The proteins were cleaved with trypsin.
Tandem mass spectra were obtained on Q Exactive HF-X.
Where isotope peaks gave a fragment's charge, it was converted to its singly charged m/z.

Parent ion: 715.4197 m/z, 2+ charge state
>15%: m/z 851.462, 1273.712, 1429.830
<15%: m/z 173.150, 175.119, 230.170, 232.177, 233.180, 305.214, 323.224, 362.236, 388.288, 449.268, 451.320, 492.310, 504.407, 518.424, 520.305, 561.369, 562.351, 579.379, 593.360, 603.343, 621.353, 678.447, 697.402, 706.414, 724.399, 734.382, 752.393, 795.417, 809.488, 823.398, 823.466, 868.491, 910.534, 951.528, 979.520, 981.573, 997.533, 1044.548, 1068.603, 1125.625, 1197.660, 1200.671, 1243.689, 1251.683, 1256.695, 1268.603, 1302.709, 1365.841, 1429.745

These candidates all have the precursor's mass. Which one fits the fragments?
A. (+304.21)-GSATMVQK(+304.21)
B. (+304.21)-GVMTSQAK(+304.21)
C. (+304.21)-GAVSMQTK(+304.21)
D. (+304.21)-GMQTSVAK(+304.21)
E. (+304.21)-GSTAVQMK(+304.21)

Chosen: A ((+304.21)-GSATMVQK(+304.21)). In terms of matched b and y ions, the counts are 14 for A, 4 for B, 5 for C, 6 for D and 8 for E.

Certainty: firm, 99%
Fragment ions: whole tag at 305.214; b(1) at 362.236; b(2) at 449.268; y(1) at 451.320; a(3) at 492.310; b(3) at 520.305; y(2)-H2O at 561.369; y(2)-NH3 at 562.351; y(2) at 579.379; a(4) at 593.360; b(4)-H2O at 603.343; b(4) at 621.353; y(3) at 678.447; p-H2O^2+ at 706.414; a(5) at 724.399; b(5)-H2O at 734.382; b(5) at 752.393; y(4) at 809.488; a(6) at 823.466; b(6) at 851.462; y(5) at 910.534; a(7) at 951.528; b(7) at 979.520; y(6) at 981.573; y(7) at 1068.603; p at 1429.830